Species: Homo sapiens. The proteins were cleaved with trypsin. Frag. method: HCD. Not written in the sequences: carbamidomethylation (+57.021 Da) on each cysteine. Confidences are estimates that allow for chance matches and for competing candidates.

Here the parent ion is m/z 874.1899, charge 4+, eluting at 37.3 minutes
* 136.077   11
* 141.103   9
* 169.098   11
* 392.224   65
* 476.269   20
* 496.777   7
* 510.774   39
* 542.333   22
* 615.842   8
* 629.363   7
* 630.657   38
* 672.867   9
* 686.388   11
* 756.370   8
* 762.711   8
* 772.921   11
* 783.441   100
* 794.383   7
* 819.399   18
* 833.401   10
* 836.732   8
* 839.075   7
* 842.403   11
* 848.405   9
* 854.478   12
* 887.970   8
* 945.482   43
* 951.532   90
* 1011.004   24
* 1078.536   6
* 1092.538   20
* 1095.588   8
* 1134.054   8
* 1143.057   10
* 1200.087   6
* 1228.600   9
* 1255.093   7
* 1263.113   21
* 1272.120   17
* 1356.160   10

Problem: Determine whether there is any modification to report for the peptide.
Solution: No.

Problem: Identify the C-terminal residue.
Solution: Lysine, K.

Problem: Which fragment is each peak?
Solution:
136.08,imm. Y
141.10,internal-PA-CO
169.10,internal-PA
392.22,y8++
476.27,y10++
510.77,b9++
542.33,y5
615.84,b11++
629.36,y6
630.66,b17+++
672.87,b12++
686.39,y7
772.92,b14++
783.44,y8
794.38,y16-NH3++
819.40,b22+++
848.41,b23+++
854.48,y9
887.97,b16++
945.48,b17++
951.53,y10
1011.00,b18++
1092.54,b19++
1095.59,y12
1134.05,b20-H2O++
1143.06,b20++
1200.09,b21++
1228.60,b22++
1263.11,b23-H2O++
1272.12,b23++
1356.16,b25++

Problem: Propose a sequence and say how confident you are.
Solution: RSRPEAVSHPLNTVTEDMYTNGSPAPGSPAQVK (99%)

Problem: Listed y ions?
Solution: y5, y6, y7, y8, y9, y10 and y12.

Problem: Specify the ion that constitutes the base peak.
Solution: That's y8 at m/z 783.441, in other words the last 8 residues (PGSPAQVK), charge 1+.